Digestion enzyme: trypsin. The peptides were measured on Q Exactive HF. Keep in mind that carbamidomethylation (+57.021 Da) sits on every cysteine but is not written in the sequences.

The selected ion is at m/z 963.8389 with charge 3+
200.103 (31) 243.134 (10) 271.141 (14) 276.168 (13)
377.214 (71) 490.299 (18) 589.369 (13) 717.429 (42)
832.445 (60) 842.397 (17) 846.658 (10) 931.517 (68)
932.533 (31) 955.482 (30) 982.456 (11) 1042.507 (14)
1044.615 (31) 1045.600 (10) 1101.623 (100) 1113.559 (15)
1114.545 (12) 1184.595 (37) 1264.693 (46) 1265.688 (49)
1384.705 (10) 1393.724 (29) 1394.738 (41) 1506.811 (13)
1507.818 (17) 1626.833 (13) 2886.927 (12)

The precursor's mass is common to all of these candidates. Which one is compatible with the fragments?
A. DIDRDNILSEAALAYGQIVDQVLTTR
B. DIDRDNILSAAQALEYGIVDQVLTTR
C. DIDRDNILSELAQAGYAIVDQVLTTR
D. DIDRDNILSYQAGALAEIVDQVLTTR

Pick B, DIDRDNILSAAQALEYGIVDQVLTTR.

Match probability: 99%
Assigned peaks: 276.17 = y(2) | 377.21 = y(3) | 490.30 = y(4) | 589.37 = y(5) | 717.43 = y(6) | 832.45 = y(7) | 931.52 = y(8) | 1044.62 = y(9) | 1101.62 = y(10) | 1264.69 = y(11) | 1393.72 = y(12) | 1506.81 = y(13) | 842.40 = b(7) | 955.48 = b(8) | 1042.51 = b(9) | 1113.56 = b(10) | 1184.60 = b(11) | 200.10 = internal AQ | 243.13 = internal LE | 271.14 = internal AAQ | 1265.69 = y(11) M+1 | 1394.74 = y(12) M+1 | 1507.82 = y(13) M+1